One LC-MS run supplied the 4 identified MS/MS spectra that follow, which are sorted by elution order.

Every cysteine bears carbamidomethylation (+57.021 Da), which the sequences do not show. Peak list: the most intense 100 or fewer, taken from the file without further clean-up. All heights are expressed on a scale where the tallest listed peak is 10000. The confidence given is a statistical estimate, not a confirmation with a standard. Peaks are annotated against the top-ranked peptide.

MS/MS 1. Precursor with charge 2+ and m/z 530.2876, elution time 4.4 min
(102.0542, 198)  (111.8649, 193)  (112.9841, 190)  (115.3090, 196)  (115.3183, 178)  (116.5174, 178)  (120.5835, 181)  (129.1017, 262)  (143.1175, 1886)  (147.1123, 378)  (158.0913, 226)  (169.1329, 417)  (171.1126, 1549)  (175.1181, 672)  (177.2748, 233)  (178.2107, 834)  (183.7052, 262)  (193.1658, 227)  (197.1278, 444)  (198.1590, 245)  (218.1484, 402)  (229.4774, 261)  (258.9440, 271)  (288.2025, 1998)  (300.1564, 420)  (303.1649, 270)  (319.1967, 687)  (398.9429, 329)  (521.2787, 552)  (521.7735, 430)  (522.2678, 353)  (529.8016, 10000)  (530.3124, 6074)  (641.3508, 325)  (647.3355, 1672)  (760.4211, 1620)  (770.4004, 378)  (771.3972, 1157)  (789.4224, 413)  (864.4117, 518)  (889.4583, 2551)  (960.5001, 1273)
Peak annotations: 147.11 y1, 218.15 y2, 319.20 y3, 647.34 y6, 760.42 y7, 889.46 y8, 960.50 y9, 171.11 b2, 300.16 b3, 129.10 y1-H2O, 143.12 a2, 521.28 precursor-H2O^2+, 521.77 precursor-NH3^2+, 102.05 imm(E)
Interpretation: VAELNDVTAK [high]

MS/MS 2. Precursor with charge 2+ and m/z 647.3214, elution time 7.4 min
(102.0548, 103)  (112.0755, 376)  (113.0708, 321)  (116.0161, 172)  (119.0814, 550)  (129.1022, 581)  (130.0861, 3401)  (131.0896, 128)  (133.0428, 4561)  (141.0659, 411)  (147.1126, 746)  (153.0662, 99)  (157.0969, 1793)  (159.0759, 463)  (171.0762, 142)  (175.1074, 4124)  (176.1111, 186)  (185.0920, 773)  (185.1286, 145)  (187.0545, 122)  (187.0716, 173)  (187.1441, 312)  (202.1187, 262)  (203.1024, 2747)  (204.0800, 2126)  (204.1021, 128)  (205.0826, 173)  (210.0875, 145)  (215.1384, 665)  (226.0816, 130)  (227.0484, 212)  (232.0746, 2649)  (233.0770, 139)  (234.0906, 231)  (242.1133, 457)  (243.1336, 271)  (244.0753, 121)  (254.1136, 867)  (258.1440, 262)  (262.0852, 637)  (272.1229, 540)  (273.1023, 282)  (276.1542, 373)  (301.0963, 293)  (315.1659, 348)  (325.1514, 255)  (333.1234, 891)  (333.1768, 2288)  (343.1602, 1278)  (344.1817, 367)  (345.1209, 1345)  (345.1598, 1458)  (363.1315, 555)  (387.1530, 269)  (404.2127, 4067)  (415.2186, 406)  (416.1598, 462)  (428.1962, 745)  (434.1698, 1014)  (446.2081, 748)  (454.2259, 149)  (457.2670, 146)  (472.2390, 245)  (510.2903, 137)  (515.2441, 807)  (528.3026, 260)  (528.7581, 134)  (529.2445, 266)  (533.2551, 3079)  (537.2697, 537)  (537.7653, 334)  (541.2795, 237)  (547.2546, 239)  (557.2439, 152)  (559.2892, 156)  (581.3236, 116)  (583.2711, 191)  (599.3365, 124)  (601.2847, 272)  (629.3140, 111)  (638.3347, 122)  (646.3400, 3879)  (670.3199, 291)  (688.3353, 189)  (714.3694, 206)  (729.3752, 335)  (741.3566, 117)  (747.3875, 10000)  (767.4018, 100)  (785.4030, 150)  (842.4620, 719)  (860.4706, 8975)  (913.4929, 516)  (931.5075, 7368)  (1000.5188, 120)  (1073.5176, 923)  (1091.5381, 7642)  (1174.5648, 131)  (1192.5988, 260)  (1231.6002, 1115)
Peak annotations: 147.11 y1, 276.15 y2, 333.18 y3, 404.21 y4, 533.26 y5, 747.39 y7, 860.47 y8, 931.51 y9, 1091.54 y10, 203.10 b2, 363.13 b3, 434.17 b4, 547.25 b5, 129.10 y1-H2O, 130.09 y1-NH3, 258.14 y2-H2O, 315.17 y3-H2O, 515.24 y5-H2O, 629.31 y6-NH3, 729.38 y7-H2O, 842.46 y8-H2O, 913.49 y9-H2O, 537.27 y10-H2O^2+, 1174.56 y11-H2O, 185.09 b2-H2O, 345.12 b3-H2O, 416.16 b4-H2O, 529.24 b5-H2O, 175.11 a2, 159.08 int(GE-CO), 185.13 int(AL), 187.07 int(GE), 187.14 int(LT-CO), 204.08 int(CA-CO), 215.14 int(LT), 232.07 int(CA), 234.09 int(TC-CO), 243.13 int(LE), 244.08 int(TC-H2O), 262.09 int(TC), 333.12 int(TCA), 344.18 int(TLE), 345.16 int(CAL), 387.15 int(EAGE), 415.22 int(TLEA), 446.21 int(TCAL), 457.27 int(LTLE), 102.05 imm(E), 133.04 imm(C(cam)), 131.09 y1-NH3 iso1, 176.11 a2 iso1, 205.08 int(CA-CO) iso1, 233.08 int(CA) iso1
Interpretation: TTCALTLEAGEK [high]

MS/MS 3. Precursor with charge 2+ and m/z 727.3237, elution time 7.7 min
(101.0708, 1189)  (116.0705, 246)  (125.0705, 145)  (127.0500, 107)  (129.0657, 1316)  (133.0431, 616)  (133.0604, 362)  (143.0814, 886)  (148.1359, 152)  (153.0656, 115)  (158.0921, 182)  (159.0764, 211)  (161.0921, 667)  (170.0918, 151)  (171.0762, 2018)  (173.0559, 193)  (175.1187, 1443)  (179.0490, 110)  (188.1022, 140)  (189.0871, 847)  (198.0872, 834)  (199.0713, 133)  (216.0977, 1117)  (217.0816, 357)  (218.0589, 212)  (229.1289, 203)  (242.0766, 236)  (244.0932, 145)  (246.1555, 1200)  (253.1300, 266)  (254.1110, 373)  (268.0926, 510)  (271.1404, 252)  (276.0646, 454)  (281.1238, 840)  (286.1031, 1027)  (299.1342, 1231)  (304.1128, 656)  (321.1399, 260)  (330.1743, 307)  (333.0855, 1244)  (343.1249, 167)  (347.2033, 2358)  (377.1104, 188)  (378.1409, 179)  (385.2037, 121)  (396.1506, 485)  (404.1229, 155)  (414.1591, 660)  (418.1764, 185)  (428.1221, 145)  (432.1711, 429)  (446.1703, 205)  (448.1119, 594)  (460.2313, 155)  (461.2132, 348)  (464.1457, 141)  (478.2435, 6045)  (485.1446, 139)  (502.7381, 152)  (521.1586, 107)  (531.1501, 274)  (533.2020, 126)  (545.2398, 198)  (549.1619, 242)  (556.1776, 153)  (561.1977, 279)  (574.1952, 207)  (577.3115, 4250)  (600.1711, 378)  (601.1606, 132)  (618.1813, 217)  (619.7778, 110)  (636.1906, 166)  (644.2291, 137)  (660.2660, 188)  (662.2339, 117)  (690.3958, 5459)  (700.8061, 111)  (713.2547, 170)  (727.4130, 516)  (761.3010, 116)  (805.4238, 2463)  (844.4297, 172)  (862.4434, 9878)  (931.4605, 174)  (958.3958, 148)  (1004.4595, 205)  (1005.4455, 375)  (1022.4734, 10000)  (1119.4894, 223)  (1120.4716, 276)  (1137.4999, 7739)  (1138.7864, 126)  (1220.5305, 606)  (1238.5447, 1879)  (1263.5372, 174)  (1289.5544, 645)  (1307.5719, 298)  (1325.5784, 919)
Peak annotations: 175.12 y1, 246.16 y2, 347.20 y3, 478.24 y4, 577.31 y5, 690.40 y6, 805.42 y7, 862.44 y8, 1022.47 y9, 1137.50 y10, 1238.54 y11, 619.78 y11^2+, 1325.58 y12, 129.07 b2, 216.10 b3, 432.17 b5, 158.09 y1-NH3, 229.13 y2-NH3, 330.17 y3-NH3, 460.23 y4-H2O, 461.21 y4-NH3, 844.43 y8-H2O, 1004.46 y9-H2O, 1005.45 y9-NH3, 502.74 y9-H2O^2+, 1119.49 y10-H2O, 1120.47 y10-NH3, 1220.53 y11-H2O, 1307.57 y12-H2O, 198.09 b3-H2O, 299.13 b4-H2O, 414.16 b5-H2O, 574.20 b6-H2O, 958.40 b10-H2O, 101.07 a2, 188.10 a3, 159.08 int(AS), 161.09 int(ST-CO), 171.08 int(ST-H2O), 173.06 int(GD), 189.09 int(ST), 199.07 int(TD-H2O), 217.08 int(TD), 218.06 int(CG), 276.06 int(DC), 286.10 int(STD-H2O), 304.11 int(STD), 333.09 int(DCG), 377.11 int(TDC), 446.17 int(CGDL), 448.11 int(DCGD), 464.15 int(STDC), 133.04 imm(C(cam))
Interpretation: GASTDCGDLVMTAR [high]

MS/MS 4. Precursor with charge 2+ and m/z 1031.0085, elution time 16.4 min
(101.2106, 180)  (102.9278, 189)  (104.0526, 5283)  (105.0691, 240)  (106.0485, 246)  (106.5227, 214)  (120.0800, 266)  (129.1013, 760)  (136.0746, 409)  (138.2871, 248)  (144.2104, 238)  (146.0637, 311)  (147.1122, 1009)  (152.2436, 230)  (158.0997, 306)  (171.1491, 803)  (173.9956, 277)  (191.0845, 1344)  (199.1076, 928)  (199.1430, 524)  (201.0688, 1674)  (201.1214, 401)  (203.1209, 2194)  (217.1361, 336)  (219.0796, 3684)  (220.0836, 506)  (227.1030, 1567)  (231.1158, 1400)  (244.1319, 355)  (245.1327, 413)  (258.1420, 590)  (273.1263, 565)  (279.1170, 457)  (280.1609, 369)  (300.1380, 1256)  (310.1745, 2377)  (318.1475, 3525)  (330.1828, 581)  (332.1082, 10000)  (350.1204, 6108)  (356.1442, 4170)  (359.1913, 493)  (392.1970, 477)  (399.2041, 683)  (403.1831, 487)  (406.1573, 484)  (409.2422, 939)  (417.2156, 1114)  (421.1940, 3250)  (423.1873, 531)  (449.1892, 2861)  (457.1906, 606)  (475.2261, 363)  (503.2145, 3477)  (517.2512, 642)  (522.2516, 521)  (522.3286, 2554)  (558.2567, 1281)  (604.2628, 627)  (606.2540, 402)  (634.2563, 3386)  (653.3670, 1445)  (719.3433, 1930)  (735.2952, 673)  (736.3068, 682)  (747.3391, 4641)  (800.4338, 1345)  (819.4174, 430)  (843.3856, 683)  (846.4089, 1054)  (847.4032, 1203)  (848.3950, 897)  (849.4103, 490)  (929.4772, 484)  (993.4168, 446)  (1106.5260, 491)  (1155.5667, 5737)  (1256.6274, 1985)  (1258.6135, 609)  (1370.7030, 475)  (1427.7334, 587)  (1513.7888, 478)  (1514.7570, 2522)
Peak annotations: 147.11 y1, 310.17 y2, 409.24 y3, 522.33 y4, 653.37 y5, 800.43 y6, 929.48 y7, 1155.57 y9, 1256.63 y10, 219.08 b2, 350.12 b3, 449.19 b4, 129.10 y1-H2O, 201.07 b2-H2O, 332.11 b3-H2O, 191.08 a2, 421.19 a4, 171.15 int(VV-CO), 199.11 int(TP), 199.14 int(VV), 203.12 int(MV-CO), 217.14 int(ML-CO), 227.10 int(PE), 231.12 int(MV), 245.13 int(ML), 258.14 int(SGL), 279.12 int(FM), 300.14 int(SMV-H2O), 318.15 int(SMV), 330.18 int(MVV), 356.14 int(PEE), 359.19 int(SGLT), 392.20 int(FML), 406.16 int(EEF), 417.22 int(SMVV), 457.19 int(TPEE), 503.21 int(PEEF), 634.26 int(PEEFM), 747.34 int(PEEFML), 104.05 imm(M), 120.08 imm(F), 136.07 imm(Y), 220.08 b2 iso1
Interpretation: MSMVVSGLTPEEFMLVYK [high]

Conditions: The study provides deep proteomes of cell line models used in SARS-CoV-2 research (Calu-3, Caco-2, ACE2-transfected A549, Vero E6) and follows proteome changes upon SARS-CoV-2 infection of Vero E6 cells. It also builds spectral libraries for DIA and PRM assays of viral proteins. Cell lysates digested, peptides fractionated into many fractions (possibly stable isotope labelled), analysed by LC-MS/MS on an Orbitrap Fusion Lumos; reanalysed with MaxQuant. The protein sample was treated with trypsin for digestion. MS used: Orbitrap Fusion Lumos.